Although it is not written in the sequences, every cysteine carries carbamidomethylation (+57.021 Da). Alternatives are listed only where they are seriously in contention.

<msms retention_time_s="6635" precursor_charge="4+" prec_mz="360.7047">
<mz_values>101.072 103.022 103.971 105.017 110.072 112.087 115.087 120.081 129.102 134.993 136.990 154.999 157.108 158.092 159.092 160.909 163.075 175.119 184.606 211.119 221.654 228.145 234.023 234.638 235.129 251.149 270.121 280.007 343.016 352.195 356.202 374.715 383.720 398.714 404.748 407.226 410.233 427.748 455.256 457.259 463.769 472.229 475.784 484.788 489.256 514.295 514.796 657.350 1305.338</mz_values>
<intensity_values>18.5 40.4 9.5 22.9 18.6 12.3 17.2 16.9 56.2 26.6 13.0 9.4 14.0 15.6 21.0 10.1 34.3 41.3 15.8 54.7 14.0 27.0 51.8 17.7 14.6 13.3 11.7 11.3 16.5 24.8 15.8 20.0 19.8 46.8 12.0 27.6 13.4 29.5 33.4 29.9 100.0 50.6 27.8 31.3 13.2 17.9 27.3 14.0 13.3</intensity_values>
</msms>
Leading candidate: ARQGTIRAPQWR (confident, 99%)
Monoisotopic mass: 1438.7906 Da
Precursor mass error: -0.6 ppm
Matched intensity: 47%
Bonds covered: 9 of 11
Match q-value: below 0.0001
Organism: Staphylococcus aureus
Order not shown by the fragments: A1-R2, Q10-W11
Ion assignments: 101.072 is imm(Q), 112.087 is imm(R-NH3), 157.108 is y1-H2O, 158.092 is y1-NH3, 159.092 is imm(W), 175.119 is y1, 211.119 is b2-NH3, 228.145 is b2, 356.202 is b3, 383.720 is b7-NH3++, 398.714 is y6-NH3++, 407.226 is y6++, 427.748 is b8++, 455.256 is y7-NH3++, 463.769 is y7++, 472.229 is y3-NH3, 489.256 is y3, 514.295 is y8++, 657.350 is y5

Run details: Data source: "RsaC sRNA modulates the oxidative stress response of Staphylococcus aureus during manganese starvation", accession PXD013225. The specimen is from Staphylococcus aureus. Sample details: material: cytoplasmic proteins; method: label-free nanoLC-MS/MS. Digestion of the proteins employed trypsin.